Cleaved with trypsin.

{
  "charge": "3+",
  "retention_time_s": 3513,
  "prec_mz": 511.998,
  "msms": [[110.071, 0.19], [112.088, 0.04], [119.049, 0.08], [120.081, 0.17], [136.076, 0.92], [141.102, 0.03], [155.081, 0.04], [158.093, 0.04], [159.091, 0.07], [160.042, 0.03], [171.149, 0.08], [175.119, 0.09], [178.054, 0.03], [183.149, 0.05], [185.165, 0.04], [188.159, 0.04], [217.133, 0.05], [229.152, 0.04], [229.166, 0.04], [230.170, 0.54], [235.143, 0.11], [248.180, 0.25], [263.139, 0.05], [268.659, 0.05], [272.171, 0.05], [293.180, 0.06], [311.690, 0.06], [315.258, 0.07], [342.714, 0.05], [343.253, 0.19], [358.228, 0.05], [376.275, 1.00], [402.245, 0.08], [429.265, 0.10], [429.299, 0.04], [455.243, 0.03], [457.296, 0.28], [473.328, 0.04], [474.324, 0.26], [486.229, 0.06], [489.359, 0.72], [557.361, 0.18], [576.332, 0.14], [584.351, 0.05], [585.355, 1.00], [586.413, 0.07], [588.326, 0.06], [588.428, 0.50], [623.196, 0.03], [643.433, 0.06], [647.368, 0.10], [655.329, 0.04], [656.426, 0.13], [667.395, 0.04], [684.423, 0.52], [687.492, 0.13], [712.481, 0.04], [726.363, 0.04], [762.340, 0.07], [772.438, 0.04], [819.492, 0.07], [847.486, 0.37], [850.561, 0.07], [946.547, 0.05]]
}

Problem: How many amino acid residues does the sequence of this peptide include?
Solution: 9 residues long.

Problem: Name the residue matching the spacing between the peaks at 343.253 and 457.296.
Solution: The match is asparagine (N): gap 114.043, residue mass 114.043.

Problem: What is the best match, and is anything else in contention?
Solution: (tmt)-INQVYVVLK(tmt)
Confidence: almost certain
Other candidates: none found

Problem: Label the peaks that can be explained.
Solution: 376.275 y1 | 489.359 y2 | 588.428 y3 | 687.492 y4 | 850.561 y5 | 343.253 b1 | 457.296 b2 | 585.355 b3 | 684.423 b4 | 847.486 b5 | 946.547 b6 | 667.395 b4-NH3 | 315.258 a1 | 429.299 a2 | 557.361 a3 | 656.426 a4 | 819.492 a5 | 235.143 int(VY-CO) | 263.139 int(VY) | 136.076 immonium Y | 230.170 tag ion